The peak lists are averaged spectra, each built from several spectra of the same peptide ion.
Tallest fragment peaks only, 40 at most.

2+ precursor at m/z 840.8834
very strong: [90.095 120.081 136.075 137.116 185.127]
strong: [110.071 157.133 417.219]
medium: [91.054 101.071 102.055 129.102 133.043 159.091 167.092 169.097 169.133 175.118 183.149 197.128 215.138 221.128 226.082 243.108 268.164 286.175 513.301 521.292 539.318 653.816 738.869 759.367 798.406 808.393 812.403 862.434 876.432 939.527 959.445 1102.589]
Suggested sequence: ALTFC(cam)EAEMDNLTR(+10)
Confidence in the match: fairly high, 90%
Modifications: carbamidomethylation on C5 and a heavy SILAC label on R14
Theoretical neutral mass: 1679.7523 Da
Explained intensity: 29%
Source protein: Chromosome partition protein MukB (mukB, P22523)
Species: Escherichia coli
Residues the ladder does not order: A1-L2, F4-E6, A7-E8, M9-D10, N11-R14
Peak assignments: 102.06 = imm E | 120.08 = imm F | 133.04 = imm C(cam) | 157.13 = a2 | 185.13 = b2 | 268.16 = b3-H2O | 286.18 = b3 | 513.30 = y4 | 759.37 = y6 | 959.45 = y8

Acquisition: The sample was sourced from Escherichia coli. The experiment used HCD for fragmentation.